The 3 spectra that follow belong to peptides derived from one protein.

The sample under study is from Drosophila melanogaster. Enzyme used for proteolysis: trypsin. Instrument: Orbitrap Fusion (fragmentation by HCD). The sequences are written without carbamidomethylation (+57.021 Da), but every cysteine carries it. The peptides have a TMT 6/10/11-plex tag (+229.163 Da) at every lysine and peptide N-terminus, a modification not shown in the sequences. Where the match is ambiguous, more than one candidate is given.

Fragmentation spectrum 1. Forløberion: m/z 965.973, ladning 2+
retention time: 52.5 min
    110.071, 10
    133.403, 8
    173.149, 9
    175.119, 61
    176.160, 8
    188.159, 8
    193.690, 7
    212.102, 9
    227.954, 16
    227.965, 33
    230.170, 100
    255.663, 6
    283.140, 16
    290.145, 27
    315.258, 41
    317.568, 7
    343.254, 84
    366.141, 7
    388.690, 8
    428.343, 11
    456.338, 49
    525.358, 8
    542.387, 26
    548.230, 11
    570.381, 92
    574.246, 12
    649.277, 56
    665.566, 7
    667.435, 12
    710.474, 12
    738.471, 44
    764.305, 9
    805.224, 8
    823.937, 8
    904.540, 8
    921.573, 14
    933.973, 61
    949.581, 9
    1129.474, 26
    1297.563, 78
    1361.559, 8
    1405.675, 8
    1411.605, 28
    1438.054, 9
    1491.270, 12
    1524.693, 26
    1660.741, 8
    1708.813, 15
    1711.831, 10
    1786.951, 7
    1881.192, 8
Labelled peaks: 175.119 = y1 +R | 290.145 = y2 +D | 548.230 = y4 +EE | 649.277 = y5 +T | 764.305 = y6 +D | 1361.559 = y12 | 343.254 = b1 +L | 456.338 = b2 +L | 570.381 = b3 +N | 667.435 = b4 +P | 738.471 = b5 +A | 1129.474 = y10-CH4SO | 1297.563 = y12-CH4SO | 1411.605 = y13-CH4SO | 1524.693 = y14-CH4SO | 315.258 = a1 | 428.343 = a2 | 542.387 = a3 | 710.474 = a5 | 933.973 = prec-CH4SO(2+) | 212.102 = int. NP | 283.140 = int. NPA | 230.170 = intact tag
Suggested sequence: LLNPAPNAM(+15.99)DTEEDR
How sure: confident

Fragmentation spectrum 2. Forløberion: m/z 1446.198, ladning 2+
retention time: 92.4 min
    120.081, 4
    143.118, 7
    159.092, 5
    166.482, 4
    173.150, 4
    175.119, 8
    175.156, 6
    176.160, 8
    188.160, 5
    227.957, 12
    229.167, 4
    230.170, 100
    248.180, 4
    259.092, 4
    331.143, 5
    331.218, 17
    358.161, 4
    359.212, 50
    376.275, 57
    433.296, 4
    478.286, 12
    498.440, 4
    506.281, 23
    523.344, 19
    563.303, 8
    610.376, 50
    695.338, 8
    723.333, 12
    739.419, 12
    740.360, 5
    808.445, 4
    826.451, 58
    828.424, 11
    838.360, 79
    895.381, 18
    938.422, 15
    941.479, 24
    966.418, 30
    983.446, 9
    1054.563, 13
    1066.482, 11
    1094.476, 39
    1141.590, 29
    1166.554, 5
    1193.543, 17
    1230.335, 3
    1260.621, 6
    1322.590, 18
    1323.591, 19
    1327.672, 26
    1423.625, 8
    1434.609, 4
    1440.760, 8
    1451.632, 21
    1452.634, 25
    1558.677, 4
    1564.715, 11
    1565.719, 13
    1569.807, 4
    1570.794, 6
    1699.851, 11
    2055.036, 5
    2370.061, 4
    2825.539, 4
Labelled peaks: 376.275 = y1 +K | 523.344 = y2 +F | 610.376 = y3 +S | 739.419 = y4 +E | 826.451 = y5 +S | 941.479 = y6 +D | 1054.563 = y7 +L | 1141.590 = y8 +S | 1327.672 = y9 +W | 1440.760 = y10 +I | 1569.807 = y11 +E | 359.212 = b1 +E | 506.281 = b2 +F | 563.303 = b3 +G | 723.333 = b4 +C | 838.360 = b5 +D | 895.381 = b6 +G | 966.418 = b7 +A | 1094.476 = b8 +Q | 1193.543 = b9 +V | 1322.590 = b10 +E | 1451.632 = b11 +E | 1564.715 = b12 +I | 808.445 = y5-H2O | 1434.609 = b11-NH3 | 331.218 = a1 | 478.286 = a2 | 695.338 = a4 | 938.422 = a7 | 1066.482 = a8 | 259.092 = int. EE | 358.161 = int. VEE | 120.081 = immonium F | 159.092 = immonium W | 230.170 = intact tag | 1323.591 = b10 iso1 | 1452.634 = b11 iso1 | 1565.719 = b12 iso1
Suggested sequence: EFGCDGAQVEEIWSLDSESFK
How sure: confident

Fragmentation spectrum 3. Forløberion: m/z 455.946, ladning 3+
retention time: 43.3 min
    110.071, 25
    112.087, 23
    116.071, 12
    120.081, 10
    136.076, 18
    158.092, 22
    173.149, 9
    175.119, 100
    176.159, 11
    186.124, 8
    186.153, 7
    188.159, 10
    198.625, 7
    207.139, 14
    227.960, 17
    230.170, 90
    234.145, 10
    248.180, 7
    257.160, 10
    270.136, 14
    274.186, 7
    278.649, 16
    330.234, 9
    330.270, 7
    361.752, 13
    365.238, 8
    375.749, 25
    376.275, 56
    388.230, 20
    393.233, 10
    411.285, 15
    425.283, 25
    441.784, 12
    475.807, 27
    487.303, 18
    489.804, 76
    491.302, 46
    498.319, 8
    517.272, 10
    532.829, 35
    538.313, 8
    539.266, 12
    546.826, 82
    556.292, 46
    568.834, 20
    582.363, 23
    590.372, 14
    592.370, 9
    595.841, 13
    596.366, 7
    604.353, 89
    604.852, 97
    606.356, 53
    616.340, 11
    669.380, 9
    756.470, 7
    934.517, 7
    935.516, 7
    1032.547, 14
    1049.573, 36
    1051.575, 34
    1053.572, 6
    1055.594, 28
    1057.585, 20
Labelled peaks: 175.119 = y1 +R | 274.186 = y2 +V | 388.230 = y3 +N | 517.272 = y4 +E | 616.340 = y5 +V | 487.303 = y6(2+) +K | 393.233 = b1 +Y | 375.749 = b2(2+) +K | 425.283 = b3(2+) +V | 489.804 = b4(2+) +E | 546.826 = b5(2+) +N | 596.366 = b6(2+) +V | 158.092 = y1-NH3 | 257.160 = y2-NH3 | 538.313 = b5-NH3(2+) | 365.238 = a1 | 112.087 = immonium R-NH3 | 136.076 = immonium Y | 230.170 = intact tag
Suggested sequence: YKVENVR
How sure: confident

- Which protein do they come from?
  Ubiquitin carboxyl-terminal hydrolase (Uch-L5, Q9XZ61).

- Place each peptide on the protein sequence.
  EFGCDGAQVEEIWSLDSESFK (24-44), LLNPAPNAMDTEEDR (237-251), YKVENVR (272-278).

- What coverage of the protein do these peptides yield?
  They cover 13% of the protein, 43 of its 324 residues.